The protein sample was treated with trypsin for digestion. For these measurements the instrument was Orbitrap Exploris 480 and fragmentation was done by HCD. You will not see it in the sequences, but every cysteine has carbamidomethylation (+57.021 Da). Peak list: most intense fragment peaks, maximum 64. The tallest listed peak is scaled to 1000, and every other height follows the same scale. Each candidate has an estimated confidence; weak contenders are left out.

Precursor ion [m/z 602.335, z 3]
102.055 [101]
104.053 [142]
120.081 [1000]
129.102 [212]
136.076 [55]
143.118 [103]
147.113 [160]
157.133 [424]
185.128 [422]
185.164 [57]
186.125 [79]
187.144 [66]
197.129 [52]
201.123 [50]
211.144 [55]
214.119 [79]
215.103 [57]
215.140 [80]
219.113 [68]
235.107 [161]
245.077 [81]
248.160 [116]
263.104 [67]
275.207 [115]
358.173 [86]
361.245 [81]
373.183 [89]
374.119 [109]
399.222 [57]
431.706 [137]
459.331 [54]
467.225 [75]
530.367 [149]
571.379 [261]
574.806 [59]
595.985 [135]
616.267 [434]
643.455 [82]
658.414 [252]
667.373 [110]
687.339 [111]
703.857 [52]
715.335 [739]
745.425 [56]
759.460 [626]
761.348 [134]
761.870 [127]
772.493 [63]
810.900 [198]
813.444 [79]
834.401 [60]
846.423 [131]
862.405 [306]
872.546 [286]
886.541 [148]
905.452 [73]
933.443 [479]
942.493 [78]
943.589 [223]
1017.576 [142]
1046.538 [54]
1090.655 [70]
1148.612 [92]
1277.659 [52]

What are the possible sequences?
RTN[+0.9840]GGEVFALTSPLITK
Confidence: 95%
Next best: nothing close

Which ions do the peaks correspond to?
imm E 102.06, imm F 120.08, y1-H2O+ 129.10, y1+ 147.11, internal AL-CO 157.13, internal AL 185.13, internal LT-CO 187.14, internal LT-H2O 197.13, internal PL 211.14, internal LT 215.14, internal FA 219.11, y2+ 248.16, b7++ 358.17, y3+ 361.25, b3+ 373.18, internal LTSP 399.22, b8++ 431.71, b9++ 467.23, y5+ 571.38, b6+ 616.27, y6+ 658.41, a7+ 687.34, b7+ 715.34, y7+ 759.46, b8+ 862.41, y8+ 872.55, a9+ 905.45, b9+ 933.44, y9+ 943.59, y10+ 1090.66

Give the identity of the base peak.
What appears at m/z 120.081 is imm F, namely the immonium ion of phenylalanine.

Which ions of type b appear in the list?
b3, b6, b7, b8 and b9.

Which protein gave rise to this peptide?
Tyrosine--tRNA ligase (tyrS, A0A414KYQ1, Bacteroides intestinalis), residues 211 to 227.

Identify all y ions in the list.
y1, y2, y3, y5, y6, y7, y8, y9 and y10.